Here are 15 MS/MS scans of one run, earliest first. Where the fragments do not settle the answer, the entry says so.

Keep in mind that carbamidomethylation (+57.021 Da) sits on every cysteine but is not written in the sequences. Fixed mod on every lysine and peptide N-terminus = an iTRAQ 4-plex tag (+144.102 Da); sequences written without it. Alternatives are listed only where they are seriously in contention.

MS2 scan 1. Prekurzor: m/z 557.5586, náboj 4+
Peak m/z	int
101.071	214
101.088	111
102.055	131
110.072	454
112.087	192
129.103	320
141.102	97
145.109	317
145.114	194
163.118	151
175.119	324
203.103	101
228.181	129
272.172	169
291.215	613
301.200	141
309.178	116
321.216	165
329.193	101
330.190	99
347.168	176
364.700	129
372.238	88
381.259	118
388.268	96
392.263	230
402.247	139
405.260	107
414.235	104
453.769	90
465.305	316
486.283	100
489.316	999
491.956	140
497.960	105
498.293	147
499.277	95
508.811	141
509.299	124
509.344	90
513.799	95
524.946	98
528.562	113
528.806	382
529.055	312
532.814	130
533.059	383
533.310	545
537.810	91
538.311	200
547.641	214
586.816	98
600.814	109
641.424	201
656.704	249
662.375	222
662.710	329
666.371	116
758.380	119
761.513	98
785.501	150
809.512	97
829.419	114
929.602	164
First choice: SDRRS[Phospho]VASSQPAKPTK
Reliability: 0.85
Modifications: phosphorylation on S5; Precursor error: +9.2 ppm; Explained intensity: 39%; Precursor neutral mass: 2226.205 Da
Fragment assignments:
101.071 immonium Q
112.087 immonium R-NH3
145.109 cleaved tag
291.215 y1
330.190 b4 2+
347.168 b2
364.700 b5-H3PO4 2+
381.259 y4 2+
392.263 y2
414.235 b6-H3PO4 2+
465.305 y6 2+
489.316 y3
533.059 precursor-H3PO4 4+
533.310 precursor-H3PO4 4+ isotope
600.814 b10-H3PO4 2+
761.513 y4
929.602 y6

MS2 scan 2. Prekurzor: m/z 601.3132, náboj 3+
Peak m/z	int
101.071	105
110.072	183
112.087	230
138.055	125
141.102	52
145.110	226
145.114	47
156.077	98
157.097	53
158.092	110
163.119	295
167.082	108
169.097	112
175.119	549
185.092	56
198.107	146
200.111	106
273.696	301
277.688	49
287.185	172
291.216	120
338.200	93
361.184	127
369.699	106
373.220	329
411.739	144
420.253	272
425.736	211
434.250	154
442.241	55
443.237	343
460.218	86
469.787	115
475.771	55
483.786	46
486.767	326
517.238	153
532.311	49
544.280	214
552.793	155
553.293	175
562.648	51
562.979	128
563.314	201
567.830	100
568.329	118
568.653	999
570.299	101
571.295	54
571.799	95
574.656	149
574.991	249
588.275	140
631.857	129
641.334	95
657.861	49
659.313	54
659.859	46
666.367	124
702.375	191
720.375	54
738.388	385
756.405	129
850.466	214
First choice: RPRPSEVPAQS[Phospho]PTR
Reliability: 0.98
Modifications: phosphorylation on S11; Precursor error: +3.3 ppm; Explained intensity: 45%; Precursor neutral mass: 1800.918 Da
Fragment assignments:
101.071 immonium Q
112.087 immonium R-NH3
145.110 cleaved tag
158.092 y1-NH3
175.119 y1
277.688 b3 2+
369.699 y7-H3PO4 2+
373.220 y3
425.736 b6-NH3 2+
434.250 b6 2+
442.241 y4-H3PO4
483.786 b7 2+
532.311 b8 2+
567.830 b9 2+
568.329 b9 2+ isotope
568.653 precursor-H3PO4 3+
570.299 y5-H3PO4
631.857 b10 2+
641.334 y6-H3PO4
666.367 b11-H3PO4 2+
702.375 y13-H3PO4 2+
738.388 y7-H3PO4
850.466 b6-NH3

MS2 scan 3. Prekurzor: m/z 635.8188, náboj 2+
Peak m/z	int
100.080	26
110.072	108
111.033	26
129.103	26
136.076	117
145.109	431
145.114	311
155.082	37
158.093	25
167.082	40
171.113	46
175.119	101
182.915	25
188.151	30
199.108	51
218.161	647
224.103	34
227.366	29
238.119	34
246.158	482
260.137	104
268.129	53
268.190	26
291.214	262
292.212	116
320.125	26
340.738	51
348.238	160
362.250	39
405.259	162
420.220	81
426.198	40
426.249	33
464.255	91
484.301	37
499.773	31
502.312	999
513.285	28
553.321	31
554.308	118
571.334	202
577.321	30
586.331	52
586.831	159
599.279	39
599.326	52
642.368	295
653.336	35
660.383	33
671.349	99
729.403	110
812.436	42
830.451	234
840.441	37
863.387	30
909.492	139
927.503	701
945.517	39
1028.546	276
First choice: TPTSAS[Phospho]PGGK
Reliability: 0.90
Other possibilities: TPTS[Phospho]ASPGGK [0.05]
The site of the modification is ambiguous.
Modifications: phosphorylation on S6; Precursor error: +1.6 ppm; Explained intensity: 68%; Precursor neutral mass: 1269.623 Da
Fragment assignments (first sequence):
145.109 cleaved tag
155.082 internal PG
171.113 internal PT-CO
199.108 internal PT
218.161 a1
246.158 b1
291.214 y1
348.238 y2
405.259 y3
426.249 b3-H2O
464.255 y9-H3PO4 2+
484.301 y4-H2O
502.312 y4
513.285 b4-H2O
571.334 y5-H3PO4
586.831 precursor-H3PO4 2+
642.368 y6-H3PO4
671.349 b6-H3PO4
729.403 y7-H3PO4
830.451 y8-H3PO4
927.503 y9-H3PO4

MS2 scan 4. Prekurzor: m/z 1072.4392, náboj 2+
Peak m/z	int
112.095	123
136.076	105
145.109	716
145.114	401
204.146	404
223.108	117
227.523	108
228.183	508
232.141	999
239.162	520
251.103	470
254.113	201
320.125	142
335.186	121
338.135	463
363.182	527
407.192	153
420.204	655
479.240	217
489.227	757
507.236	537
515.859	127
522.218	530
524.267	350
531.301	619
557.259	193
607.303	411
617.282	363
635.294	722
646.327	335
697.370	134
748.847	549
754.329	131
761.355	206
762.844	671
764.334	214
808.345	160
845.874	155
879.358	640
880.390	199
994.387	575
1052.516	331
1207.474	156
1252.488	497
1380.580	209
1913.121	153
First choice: SMGSQEDDSGNKPSS[Phospho]YS
Reliability: 0.35
Other possibilities: SMGSQEDDSGNKPS[Phospho]SYS [0.30]; SMGSQEDDSGNKPSSYS[Phospho] [0.30]
The site of the modification is ambiguous.
Precursor neutral mass: 2142.864 Da
Fragment assignments (first sequence):
136.076 immonium Y
145.109 cleaved tag
204.146 a1
232.141 b1
251.103 y2-H2O
335.186 a2
338.135 y3-H3PO4
363.182 b2
420.204 b3
479.240 a4
489.227 b4-H2O
507.236 b4
522.218 y5-H3PO4
531.301 internal SGNK
607.303 a5
617.282 b5-H2O
635.294 b5
754.329 b12-NH3 2+
762.844 b12 2+
764.334 b6
845.874 b14-H2O 2+
879.358 b7
994.387 b8
1052.516 y9-H3PO4
1252.488 b11

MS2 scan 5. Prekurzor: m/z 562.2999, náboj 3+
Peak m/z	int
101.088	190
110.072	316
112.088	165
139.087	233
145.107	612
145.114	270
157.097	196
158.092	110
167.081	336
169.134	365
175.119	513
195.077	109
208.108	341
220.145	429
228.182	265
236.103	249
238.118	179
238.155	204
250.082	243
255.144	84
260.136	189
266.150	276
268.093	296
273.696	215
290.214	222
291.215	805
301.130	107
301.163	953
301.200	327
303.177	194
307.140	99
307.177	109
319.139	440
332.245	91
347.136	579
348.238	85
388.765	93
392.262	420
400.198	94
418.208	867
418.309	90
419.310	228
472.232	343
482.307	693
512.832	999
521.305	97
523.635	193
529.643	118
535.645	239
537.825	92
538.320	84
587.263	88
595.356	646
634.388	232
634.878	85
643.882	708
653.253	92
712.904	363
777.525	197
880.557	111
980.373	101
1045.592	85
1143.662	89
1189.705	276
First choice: SS[Phospho]PPEGKLETK
Reliability: 0.75
Other possibilities: S[Phospho]SPPEGKLETK [0.20]
The site of the modification is ambiguous.
Precursor neutral mass: 1683.878 Da
Fragment assignments (first sequence):
291.215 y1
301.163 b2-H3PO4
392.262 y2
482.307 y6 2+
521.305 y3
529.643 precursor-H3PO4 3+
537.825 y7-H2O 2+
538.320 y7-NH3 2+
595.356 y8 2+
634.388 y4
634.878 y9-H2O 2+
643.882 y9 2+
1189.705 y8

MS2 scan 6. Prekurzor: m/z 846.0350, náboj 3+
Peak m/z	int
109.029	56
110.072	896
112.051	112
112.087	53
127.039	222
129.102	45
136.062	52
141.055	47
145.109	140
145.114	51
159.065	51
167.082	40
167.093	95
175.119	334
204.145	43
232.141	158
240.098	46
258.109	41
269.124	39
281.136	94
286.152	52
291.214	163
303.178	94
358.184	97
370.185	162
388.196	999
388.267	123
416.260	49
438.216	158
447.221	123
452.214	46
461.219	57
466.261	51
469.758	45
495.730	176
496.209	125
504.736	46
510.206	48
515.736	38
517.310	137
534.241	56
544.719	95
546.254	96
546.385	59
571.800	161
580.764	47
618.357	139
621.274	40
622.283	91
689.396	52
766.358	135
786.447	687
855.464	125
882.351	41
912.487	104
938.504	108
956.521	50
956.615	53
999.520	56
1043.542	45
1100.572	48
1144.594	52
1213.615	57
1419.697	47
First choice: SSS[Phospho]PGAGGGHSTSTSTS[Phospho]PATTLQR
Reliability: 0.80
Other possibilities: SS[Phospho]SPGAGGGHSTSTSTS[Phospho]PATTLQR [0.15]
The site of the modification is ambiguous.
Precursor neutral mass: 2535.083 Da
Fragment assignments (first sequence):
110.072 immonium H
112.087 immonium R-NH3
145.109 cleaved tag
175.119 y1
204.145 a1
232.141 b1
286.152 y2-NH3
303.178 y2
388.196 b3-H3PO4
416.260 y3
461.219 b10-H3PO4 2+
504.736 b11-H3PO4 2+
510.206 b10 2+
517.310 y4
544.719 b11-H2O 2+
618.357 y5
689.396 y6
786.447 y7
855.464 y8-H3PO4
882.351 b9
956.521 y9-H3PO4
1043.542 y10-H3PO4
1144.594 y11-H3PO4
1419.697 y14-H3PO4

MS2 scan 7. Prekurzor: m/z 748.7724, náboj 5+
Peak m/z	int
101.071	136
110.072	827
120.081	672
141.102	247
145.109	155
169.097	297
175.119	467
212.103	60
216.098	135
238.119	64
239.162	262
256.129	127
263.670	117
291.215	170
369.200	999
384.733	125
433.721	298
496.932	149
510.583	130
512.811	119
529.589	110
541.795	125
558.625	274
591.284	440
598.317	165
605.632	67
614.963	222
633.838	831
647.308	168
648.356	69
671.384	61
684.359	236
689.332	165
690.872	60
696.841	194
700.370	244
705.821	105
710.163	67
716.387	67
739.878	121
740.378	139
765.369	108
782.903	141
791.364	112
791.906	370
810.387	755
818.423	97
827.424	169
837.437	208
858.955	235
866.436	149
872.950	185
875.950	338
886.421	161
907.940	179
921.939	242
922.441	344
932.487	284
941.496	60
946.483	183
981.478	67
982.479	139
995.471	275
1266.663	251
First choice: RRS[Phospho]LEPSENVHGAGGAFPASQTPSKPASADGHR
Reliability: 0.99
Modifications: phosphorylation on S3; Precursor error: +1.0 ppm; Explained intensity: 80%; Precursor neutral mass: 3738.826 Da
Fragment assignments:
101.071 immonium Q
110.072 immonium H
120.081 immonium F
141.102 internal PA-CO
145.109 cleaved tag
169.097 internal PA
175.119 y1
216.098 internal SQ
238.119 internal PAS-H2O
256.129 internal PAS
263.670 b3-H3PO4 2+
369.200 y3
384.733 b5-H3PO4 2+
433.721 b5 2+
510.583 b11 3+
529.589 b12 3+
541.795 y9 2+
591.284 b15 3+
598.317 b9-H3PO4 2+
614.963 b16 3+
633.838 y11 2+
647.308 b9 2+
684.359 y12 2+
696.841 b10 2+
716.387 b11-H3PO4 2+
739.878 y13-NH3 2+
740.378 y13-NH3 2+ isotope
765.369 b11 2+
782.903 y14-H2O 2+
791.906 y14 2+
810.387 y8
818.423 y15-H2O 2+
827.424 y15 2+
837.437 b15-H3PO4 2+
866.436 b5
872.950 b16-H3PO4 2+
875.950 y16 2+
886.421 b15 2+
921.939 b16 2+
922.441 b16 2+ isotope
946.483 b17-H3PO4 2+
995.471 b17 2+
1266.663 y11

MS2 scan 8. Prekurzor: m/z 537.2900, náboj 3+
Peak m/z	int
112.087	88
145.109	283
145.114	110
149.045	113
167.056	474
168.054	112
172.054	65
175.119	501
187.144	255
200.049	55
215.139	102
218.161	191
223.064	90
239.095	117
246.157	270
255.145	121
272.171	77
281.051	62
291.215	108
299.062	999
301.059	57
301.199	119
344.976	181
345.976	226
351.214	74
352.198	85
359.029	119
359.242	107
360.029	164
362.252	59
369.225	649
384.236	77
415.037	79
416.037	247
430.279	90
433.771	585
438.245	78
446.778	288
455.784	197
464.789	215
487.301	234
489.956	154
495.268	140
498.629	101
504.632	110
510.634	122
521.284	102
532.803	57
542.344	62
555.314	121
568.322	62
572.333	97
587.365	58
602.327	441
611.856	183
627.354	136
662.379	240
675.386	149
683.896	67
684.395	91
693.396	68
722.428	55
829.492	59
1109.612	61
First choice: TLAGDVKTS[Phospho]PPR
Reliability: 0.95
Modifications: phosphorylation on S9; Precursor error: +0.1 ppm; Explained intensity: 34%; Precursor neutral mass: 1608.848 Da
Fragment assignments:
112.087 immonium R-NH3
145.109 cleaved tag
175.119 y1
218.161 a1
246.157 b1
255.145 y2-NH3
272.171 y2
351.214 y3-H2O
352.198 y3-NH3
359.242 b2
369.225 y3
430.279 b3
438.245 y4-H3PO4
455.784 y7-H3PO4 2+
487.301 b4
504.632 precursor-H3PO4 3+
572.333 b9-H3PO4 2+
602.327 b5

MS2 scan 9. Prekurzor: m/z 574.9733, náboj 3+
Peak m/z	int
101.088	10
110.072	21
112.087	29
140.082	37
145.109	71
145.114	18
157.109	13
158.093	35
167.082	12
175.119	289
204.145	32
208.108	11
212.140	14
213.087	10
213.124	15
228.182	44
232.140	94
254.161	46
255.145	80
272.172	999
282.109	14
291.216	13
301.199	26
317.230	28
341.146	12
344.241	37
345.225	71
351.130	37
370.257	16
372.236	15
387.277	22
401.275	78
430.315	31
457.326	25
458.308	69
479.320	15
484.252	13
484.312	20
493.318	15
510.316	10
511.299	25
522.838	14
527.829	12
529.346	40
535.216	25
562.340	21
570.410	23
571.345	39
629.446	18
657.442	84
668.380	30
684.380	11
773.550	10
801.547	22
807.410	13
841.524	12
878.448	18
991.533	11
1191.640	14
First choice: SILAKPS[Phospho]SSPDPR
Reliability: 0.50
Other possibilities: SILAKPSS[Phospho]SPDPR [0.30]; SILAKPSSS[Phospho]PDPR [0.15]
The site of the modification is ambiguous.
Precursor neutral mass: 1721.898 Da
Fragment assignments (first sequence):
112.087 immonium R-NH3
145.109 cleaved tag
157.109 y1-H2O
158.093 y1-NH3
175.119 y1
204.145 a1
213.087 internal PD
232.140 b1
254.161 y2-H2O
255.145 y2-NH3
272.172 y2
317.230 a2
344.241 internal AK
345.225 b2
370.257 internal KP
401.275 b5 2+
430.315 a3
457.326 internal LAK
458.308 b3
484.252 y4
484.312 b7-H3PO4 2+
527.829 b8-H3PO4 2+
529.346 b4
570.410 internal ILAK
571.345 b9-H3PO4 2+
773.550 a5
801.547 b5

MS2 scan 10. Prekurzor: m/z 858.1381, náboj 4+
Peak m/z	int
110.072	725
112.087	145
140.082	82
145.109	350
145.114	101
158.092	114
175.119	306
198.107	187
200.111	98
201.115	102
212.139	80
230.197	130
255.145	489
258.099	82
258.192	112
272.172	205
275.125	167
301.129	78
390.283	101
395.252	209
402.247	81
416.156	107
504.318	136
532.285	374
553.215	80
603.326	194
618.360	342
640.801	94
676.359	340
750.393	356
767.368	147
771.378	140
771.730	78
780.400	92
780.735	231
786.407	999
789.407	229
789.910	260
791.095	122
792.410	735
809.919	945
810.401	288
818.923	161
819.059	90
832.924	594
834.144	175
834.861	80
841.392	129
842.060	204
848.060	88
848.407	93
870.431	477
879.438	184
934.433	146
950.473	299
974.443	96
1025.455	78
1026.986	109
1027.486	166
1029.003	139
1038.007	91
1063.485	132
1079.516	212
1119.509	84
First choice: LHHYDERS[Phospho]DGESDSPEKEAEFAPYPR
Reliability: 0.80
Other possibilities: LHHYDERSDGES[Phospho]DSPEKEAEFAPYPR [0.10]
The site of the modification is ambiguous.
Precursor neutral mass: 3428.523 Da
Fragment assignments (first sequence):
110.072 immonium H
112.087 immonium R-NH3
145.109 cleaved tag
158.092 y1-NH3
175.119 y1
230.197 a1
255.145 y2-NH3
258.192 b1
272.172 y2
275.125 internal HH
301.129 internal HY
395.252 b2
402.247 internal EK
416.156 internal HYD
504.318 a3
532.285 y4
553.215 internal HHYD
603.326 y5
676.359 y10 2+
750.393 y6
780.400 y12-H2O 2+
789.407 y12 2+
789.910 y12 2+ isotope
810.401 b5
832.924 y13 2+
879.438 y7
950.473 y8
1026.986 y17 2+
1027.486 y17 2+ isotope
1079.516 y9

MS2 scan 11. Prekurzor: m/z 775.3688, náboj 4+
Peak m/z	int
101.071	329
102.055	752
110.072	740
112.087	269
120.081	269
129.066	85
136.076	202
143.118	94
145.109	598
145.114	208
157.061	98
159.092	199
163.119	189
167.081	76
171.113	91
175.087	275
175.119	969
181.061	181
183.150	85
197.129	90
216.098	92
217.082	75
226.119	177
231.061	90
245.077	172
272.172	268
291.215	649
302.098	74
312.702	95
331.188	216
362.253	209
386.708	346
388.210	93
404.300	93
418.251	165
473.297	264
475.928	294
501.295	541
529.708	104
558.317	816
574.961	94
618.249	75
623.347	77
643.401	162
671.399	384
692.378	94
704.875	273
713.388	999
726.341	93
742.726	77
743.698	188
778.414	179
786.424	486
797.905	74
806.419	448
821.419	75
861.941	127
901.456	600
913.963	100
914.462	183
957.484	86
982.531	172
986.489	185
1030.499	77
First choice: WGLGLDDEGSSQGEPQSKS[Phospho]PQESRR
Reliability: 0.70
Other possibilities: WGLGLDDEGSSQGEPQS[Phospho]KSPQESRR [0.25]
The site of the modification is ambiguous.
Precursor neutral mass: 3097.446 Da
Fragment assignments (first sequence):
101.071 immonium Q
102.055 immonium E
112.087 immonium R-NH3
143.118 internal GL-CO
145.109 cleaved tag
159.092 immonium W
171.113 internal GL
175.119 y1
216.098 internal SQ
217.082 internal ES
226.119 internal PQ
231.061 internal DD
245.077 internal DE
302.098 internal DEG
331.188 b1
386.708 y6 2+
388.210 b2
418.251 y3
473.297 a3
501.295 b3
558.317 b4
643.401 a5
671.399 b5
713.388 y11-H3PO4 2+
786.424 b6
806.419 y13-H3PO4 2+
901.456 b7
913.963 y15-H3PO4 2+
914.462 y15-H3PO4 2+ isotope
957.484 y16-H3PO4 2+
1030.499 b8

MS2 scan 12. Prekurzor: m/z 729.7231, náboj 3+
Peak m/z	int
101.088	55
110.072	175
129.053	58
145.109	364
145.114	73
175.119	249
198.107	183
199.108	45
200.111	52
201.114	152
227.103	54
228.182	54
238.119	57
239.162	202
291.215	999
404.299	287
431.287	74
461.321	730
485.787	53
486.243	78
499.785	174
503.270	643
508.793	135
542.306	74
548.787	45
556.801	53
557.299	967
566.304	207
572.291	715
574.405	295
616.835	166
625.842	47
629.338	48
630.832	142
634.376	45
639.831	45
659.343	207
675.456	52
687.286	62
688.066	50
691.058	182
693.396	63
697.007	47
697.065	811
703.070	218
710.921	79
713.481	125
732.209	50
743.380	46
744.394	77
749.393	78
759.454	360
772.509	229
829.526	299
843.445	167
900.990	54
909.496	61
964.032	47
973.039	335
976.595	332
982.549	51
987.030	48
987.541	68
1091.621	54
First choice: RSDS[Phospho]PGKDFGPTLGLK
Reliability: 0.99
Modifications: phosphorylation on S4; Precursor error: +0.6 ppm; Explained intensity: 67%; Precursor neutral mass: 2186.147 Da
Fragment assignments:
145.109 cleaved tag
199.108 internal PT
291.215 y1
404.299 y2
461.321 y3
486.243 b3-NH3
499.785 b7-H3PO4 2+
503.270 b3
542.306 internal PGKD
557.299 b8-H3PO4 2+
572.291 b4-H3PO4
574.405 y4
630.832 b9-H3PO4 2+
659.343 b10-H3PO4 2+
675.456 y5
697.065 precursor-H3PO4 3+
710.921 y11 2+
759.454 y12 2+
772.509 y6
829.526 y7
843.445 b14-H3PO4 2+
976.595 y8
1091.621 y9

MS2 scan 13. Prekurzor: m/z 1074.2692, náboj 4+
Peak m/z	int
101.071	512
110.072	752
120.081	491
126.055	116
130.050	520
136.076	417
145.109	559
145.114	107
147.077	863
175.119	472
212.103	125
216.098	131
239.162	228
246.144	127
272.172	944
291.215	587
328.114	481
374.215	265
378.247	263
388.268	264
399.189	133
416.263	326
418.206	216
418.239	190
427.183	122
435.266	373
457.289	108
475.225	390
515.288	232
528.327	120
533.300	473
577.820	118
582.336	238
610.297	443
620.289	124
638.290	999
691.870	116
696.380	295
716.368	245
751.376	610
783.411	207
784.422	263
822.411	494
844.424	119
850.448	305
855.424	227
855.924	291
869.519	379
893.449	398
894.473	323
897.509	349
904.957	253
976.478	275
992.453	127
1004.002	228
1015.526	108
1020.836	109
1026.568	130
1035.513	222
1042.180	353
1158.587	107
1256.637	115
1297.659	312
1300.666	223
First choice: RMTPPGIQQQTPDDVYSQVGTVSADT[Phospho]PPPHHGLQTSVQ
Reliability: 0.20
Other possibilities: RMTPPGIQQQTPDDVY[Phospho]SQVGTVSADTPPPHHGLQTSVQ [0.20]; RMTPPGIQQQTPDDVYSQVGTVS[Phospho]ADTPPPHHGLQTSVQ [0.05]; RMTPPGIQQQTPDDVYS[Phospho]QVGTVSADTPPPHHGLQTSVQ [0.05]
The site of the modification is ambiguous.
Precursor neutral mass: 4293.048 Da
Fragment assignments (first sequence):
101.071 immonium Q
110.072 immonium H
130.050 y1-NH3
136.076 immonium Y
145.109 cleaved tag
147.077 y1
246.144 y2
328.114 internal PDD
427.183 internal PDDV
515.288 b3-H2O
533.300 b3
691.870 b11 2+
784.422 b6
855.424 b14 2+
855.924 b14 2+ isotope
869.519 a7
897.509 b7
904.957 b15 2+
1297.659 y12

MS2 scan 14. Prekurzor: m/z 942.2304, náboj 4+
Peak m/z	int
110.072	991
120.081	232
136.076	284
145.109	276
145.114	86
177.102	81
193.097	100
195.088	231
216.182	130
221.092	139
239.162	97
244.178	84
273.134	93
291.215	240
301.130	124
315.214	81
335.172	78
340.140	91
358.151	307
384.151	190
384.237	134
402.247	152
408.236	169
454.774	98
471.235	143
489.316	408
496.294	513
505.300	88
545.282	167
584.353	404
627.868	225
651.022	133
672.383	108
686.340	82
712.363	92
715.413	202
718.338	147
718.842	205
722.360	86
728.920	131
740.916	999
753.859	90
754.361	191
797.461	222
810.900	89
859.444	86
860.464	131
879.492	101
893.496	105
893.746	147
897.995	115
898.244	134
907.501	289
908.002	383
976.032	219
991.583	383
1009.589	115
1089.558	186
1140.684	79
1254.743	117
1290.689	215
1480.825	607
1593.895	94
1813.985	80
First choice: VASLS[Phospho]PART[Phospho]PPASLYHGYLPENGVLRPEPTK
Reliability: 0.50
Other possibilities: VASLS[Phospho]PARTPPAS[Phospho]LYHGYLPENGVLRPEPTK [0.35]; VASLS[Phospho]PARTPPASLY[Phospho]HGYLPENGVLRPEPTK [0.10]
The site of the modification is ambiguous.
Precursor neutral mass: 3764.892 Da
Fragment assignments (first sequence):
110.072 immonium H
136.076 immonium Y
145.109 cleaved tag
193.097 internal GY-CO
195.088 internal HG
216.182 a1
221.092 internal GY
244.178 b1
273.134 internal YH-CO
291.215 y1
301.130 internal YH
315.214 b2
358.151 internal YHG
384.237 b3-H2O
402.247 b3
454.774 b8-H3PO4 2+
471.235 internal LYHG
489.316 y3
545.282 b9-H3PO4 2+
584.353 b5-H3PO4
627.868 y10 2+
651.022 y16 3+
715.413 y5
740.916 y12 2+
797.461 y13 2+
859.444 b15-H3PO4 2+
860.464 y22 3+
907.501 y15 2+
908.002 y15 2+ isotope
976.032 y16 2+
1089.558 b9-H3PO4
1140.684 y9
1480.825 y12
1593.895 y13
1813.985 y15

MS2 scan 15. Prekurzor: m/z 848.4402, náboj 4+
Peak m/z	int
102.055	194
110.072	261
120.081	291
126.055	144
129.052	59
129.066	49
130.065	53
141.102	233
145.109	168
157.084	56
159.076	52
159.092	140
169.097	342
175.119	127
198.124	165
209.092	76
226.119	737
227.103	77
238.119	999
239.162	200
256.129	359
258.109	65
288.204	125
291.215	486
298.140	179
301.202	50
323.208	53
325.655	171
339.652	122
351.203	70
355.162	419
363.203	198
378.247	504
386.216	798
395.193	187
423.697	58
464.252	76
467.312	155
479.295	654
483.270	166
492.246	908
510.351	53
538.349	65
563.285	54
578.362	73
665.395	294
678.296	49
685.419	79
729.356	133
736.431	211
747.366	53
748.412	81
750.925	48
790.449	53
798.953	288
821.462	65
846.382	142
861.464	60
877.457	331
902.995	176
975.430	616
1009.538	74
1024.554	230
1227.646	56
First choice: SAT[Phospho]PPPAEPASLPQEPPKAFSWASVTSK
Reliability: 0.95
Modifications: phosphorylation on T3; Precursor error: +1.3 ppm; Explained intensity: 85%; Precursor neutral mass: 3389.732 Da
Fragment assignments:
102.055 immonium E
120.081 immonium F
141.102 internal PA-CO
145.109 cleaved tag
159.076 internal AS
159.092 immonium W
169.097 internal PA
198.124 internal PQ-CO
209.092 internal EP-H2O
226.119 internal PQ
227.103 internal EP
238.119 internal PAS-H2O
256.129 internal PAS
258.109 internal QE
291.215 y1
298.140 internal PAE
355.162 internal PQE
363.203 internal PPPA
378.247 y2
386.216 b3-H3PO4
395.193 internal PPAE
467.312 internal PPK
479.295 y3
483.270 b4-H3PO4
492.246 internal PPPAE
538.349 internal PPKA
563.285 internal PPAEPA
578.362 y4
665.395 y5
678.296 b5
685.419 internal PPKAF
736.431 y6
748.412 b7-H3PO4
798.953 y12 2+
821.462 internal PQEPPK
846.382 b7
877.457 b8-H3PO4
902.995 y14-H2O 2+
975.430 b8
1009.538 y8
1024.554 y16 2+
1227.646 y10

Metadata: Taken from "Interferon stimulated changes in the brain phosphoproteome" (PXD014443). The material is from Mus musculus. The sample: material: primary astrocytes; extract: singly phosphorylated peptides; fraction: 2. Digested with trypsin. Instrument of acquisition: Q Exactive.